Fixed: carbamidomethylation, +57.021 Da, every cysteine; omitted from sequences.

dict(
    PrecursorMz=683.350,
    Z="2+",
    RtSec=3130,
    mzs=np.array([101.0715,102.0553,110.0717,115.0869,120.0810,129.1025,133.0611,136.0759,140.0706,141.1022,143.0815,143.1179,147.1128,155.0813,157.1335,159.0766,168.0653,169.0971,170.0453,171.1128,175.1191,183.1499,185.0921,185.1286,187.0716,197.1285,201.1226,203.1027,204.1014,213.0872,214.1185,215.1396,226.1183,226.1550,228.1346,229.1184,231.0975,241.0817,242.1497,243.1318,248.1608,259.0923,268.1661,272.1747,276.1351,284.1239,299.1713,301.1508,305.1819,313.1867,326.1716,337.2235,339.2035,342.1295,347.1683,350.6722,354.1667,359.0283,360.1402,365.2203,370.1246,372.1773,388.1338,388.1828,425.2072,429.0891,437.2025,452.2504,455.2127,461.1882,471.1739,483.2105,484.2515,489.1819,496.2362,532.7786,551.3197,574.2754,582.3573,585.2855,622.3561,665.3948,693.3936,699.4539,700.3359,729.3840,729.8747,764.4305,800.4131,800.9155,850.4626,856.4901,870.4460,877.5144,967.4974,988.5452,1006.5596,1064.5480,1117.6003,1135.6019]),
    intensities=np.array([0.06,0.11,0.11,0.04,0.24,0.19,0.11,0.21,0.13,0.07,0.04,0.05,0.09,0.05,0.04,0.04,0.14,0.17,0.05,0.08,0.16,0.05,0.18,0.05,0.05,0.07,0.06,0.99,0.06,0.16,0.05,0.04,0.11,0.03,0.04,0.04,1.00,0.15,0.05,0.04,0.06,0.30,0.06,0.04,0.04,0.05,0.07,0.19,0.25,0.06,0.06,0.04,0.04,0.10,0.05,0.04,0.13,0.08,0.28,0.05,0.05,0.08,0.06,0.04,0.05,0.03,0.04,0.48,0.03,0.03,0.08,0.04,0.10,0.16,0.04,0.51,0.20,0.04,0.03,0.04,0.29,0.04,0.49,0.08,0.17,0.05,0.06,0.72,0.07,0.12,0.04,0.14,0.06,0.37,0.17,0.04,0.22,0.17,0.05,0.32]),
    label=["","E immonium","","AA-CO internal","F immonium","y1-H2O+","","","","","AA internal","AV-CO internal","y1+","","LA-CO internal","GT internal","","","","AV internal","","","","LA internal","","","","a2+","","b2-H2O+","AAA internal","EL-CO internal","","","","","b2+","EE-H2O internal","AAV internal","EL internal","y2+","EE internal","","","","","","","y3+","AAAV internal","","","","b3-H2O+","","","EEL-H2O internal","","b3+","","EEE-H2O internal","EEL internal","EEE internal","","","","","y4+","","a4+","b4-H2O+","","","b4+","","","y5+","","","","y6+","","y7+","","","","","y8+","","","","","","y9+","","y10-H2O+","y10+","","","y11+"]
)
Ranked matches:
#1 TEEELAAAVFGTK (99%)
Modified residues: none
Bond coverage: 11 of 12
Protein match: N5,N10-methylenetetrahydromethanopterin reductase-related protein (FRAAL4774, Q0RGH2)
Species: Frankia alni

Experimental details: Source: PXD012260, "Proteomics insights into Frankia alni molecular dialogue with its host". The sample was prepared from Frankia alni ACN14a. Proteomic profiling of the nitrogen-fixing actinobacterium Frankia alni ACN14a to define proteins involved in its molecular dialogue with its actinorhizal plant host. Experimental condition: strain: ACN14a. The digestion used trypsin. Instrument | Q Exactive.